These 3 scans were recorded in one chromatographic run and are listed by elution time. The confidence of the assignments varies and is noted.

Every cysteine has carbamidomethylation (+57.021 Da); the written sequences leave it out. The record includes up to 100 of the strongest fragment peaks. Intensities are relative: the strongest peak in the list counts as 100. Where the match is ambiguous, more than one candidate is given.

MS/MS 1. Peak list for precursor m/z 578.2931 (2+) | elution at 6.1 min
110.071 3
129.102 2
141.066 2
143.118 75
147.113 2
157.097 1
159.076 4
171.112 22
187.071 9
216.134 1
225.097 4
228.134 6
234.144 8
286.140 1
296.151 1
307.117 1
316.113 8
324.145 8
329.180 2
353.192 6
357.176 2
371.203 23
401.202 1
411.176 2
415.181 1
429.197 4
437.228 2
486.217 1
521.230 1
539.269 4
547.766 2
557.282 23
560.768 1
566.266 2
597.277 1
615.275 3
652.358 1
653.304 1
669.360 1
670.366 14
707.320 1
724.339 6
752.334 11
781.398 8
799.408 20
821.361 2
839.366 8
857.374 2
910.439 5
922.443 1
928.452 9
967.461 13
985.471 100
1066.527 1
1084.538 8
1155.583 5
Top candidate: LGGEPSHPFSK
Estimated confidence: likely
Identified fragments:
110.071 Imm-H
129.102 y1-H2O
143.118 a2
147.113 y1
159.076 int GE-CO
171.112 b2
187.071 int GE
216.134 y2-H2O
225.097 int SH
228.134 b3
234.144 y2
329.180 a4
357.176 b4
653.304 int PSHPFS
781.398 y7-H2O
799.408 y7
910.439 y8-H2O
922.443 b9
928.452 y8
967.461 y9-H2O
985.471 y9
1155.583 precursor

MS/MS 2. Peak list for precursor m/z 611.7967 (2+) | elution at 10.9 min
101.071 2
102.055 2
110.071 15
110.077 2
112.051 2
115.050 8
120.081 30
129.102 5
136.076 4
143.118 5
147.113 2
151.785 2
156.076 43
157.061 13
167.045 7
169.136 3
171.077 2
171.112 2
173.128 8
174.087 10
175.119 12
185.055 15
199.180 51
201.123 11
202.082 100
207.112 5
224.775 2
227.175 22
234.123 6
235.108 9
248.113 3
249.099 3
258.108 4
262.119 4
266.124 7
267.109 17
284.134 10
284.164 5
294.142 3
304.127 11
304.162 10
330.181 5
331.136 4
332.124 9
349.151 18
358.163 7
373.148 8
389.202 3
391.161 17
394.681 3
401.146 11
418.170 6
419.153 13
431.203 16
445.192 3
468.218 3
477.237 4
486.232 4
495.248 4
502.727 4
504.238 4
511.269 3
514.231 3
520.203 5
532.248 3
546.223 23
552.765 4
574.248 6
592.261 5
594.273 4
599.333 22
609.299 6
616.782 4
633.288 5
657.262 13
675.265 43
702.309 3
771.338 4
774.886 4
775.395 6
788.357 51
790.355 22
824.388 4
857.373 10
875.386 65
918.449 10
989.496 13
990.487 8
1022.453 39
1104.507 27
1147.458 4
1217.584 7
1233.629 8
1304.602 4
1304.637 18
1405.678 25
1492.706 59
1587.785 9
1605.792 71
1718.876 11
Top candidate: none found

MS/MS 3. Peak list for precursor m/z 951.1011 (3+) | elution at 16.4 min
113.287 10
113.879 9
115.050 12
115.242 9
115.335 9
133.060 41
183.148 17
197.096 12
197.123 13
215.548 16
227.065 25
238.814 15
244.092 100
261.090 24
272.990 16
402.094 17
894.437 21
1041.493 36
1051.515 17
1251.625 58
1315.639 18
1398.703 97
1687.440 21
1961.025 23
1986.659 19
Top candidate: unassigned

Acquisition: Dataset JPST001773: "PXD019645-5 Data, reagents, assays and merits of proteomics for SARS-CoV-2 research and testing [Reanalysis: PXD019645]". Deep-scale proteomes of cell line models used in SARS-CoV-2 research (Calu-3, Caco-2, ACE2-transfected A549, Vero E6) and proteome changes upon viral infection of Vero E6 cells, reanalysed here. The digesting enzyme was trypsin. The mass spectrometer used for acquisition was Orbitrap Fusion Lumos.